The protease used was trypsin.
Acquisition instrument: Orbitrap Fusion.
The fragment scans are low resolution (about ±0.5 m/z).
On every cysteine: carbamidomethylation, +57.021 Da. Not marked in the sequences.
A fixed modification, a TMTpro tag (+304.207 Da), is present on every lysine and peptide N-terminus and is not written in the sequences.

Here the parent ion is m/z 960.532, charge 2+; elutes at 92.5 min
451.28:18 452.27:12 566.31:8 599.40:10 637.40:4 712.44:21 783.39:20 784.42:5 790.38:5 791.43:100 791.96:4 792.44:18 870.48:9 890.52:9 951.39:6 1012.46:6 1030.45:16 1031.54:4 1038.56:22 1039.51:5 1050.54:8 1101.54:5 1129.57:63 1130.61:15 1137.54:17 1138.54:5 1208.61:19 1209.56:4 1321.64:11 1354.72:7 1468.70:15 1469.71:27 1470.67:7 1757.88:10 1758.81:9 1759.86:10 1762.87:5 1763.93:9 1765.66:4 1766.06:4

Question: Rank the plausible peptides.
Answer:
1. FFLASCVPGADK, 99%

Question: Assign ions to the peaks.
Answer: y1 (451.28) | b1 (452.27) | y2 (566.31) | b2 (599.40) | y3 (637.40) | b3 (712.44) | b4 (783.39) | b4 isotope (784.42) | y5 (791.43) | b5 (870.48) | y6 (890.52) | prec-18^2 (951.39) | b6-18 (1012.46) | b6 (1030.45) | b6 isotope (1031.54) | y7 (1050.54) | a7 (1101.54) | b7 (1129.57) | b7 isotope (1130.61) | y8 (1137.54) | y8 isotope (1138.54) | y9 (1208.61) | y9 isotope (1209.56) | y10 (1321.64) | b10 (1354.72) | y11 (1468.70) | b11 (1469.71) | b11 isotope (1470.67)

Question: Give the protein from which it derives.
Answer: Lactotransferrin (LTF, F7BYZ5), residues 171 to 182.